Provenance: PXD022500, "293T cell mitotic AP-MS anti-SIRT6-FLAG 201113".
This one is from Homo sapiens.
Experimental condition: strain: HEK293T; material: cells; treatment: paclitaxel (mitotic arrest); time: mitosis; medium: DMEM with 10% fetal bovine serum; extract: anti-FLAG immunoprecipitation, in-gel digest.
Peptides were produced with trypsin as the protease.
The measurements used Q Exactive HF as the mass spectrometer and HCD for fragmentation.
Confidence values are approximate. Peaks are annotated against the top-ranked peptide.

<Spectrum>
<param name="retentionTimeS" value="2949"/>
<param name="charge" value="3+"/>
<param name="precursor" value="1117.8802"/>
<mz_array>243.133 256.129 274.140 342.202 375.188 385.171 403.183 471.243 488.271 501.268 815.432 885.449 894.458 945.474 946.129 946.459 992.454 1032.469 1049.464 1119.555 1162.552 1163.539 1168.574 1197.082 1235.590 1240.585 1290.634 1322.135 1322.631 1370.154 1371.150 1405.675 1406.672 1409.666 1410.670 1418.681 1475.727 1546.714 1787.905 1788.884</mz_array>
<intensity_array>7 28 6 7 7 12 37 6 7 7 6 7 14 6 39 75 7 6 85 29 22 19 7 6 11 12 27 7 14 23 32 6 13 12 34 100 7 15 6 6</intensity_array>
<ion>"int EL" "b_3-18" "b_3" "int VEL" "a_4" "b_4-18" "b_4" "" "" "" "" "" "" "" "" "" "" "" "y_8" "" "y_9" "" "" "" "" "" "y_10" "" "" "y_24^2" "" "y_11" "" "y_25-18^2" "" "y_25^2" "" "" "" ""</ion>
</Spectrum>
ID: SSVELPPYSGTVLC[Carbamidomethyl]GTQAVDKLPD[Carbamidomethyl]GQEYQR
Est. probability: 0.20
Other contenders: SSVELPPYSGTVLC[Carbamidomethyl]GTQAVDKLPDGQE[Carbamidomethyl]YQR, probability 0.15; anything else, probability 0.65
The peaks do not settle the modification site.
Neutral mass: 3350.619 Da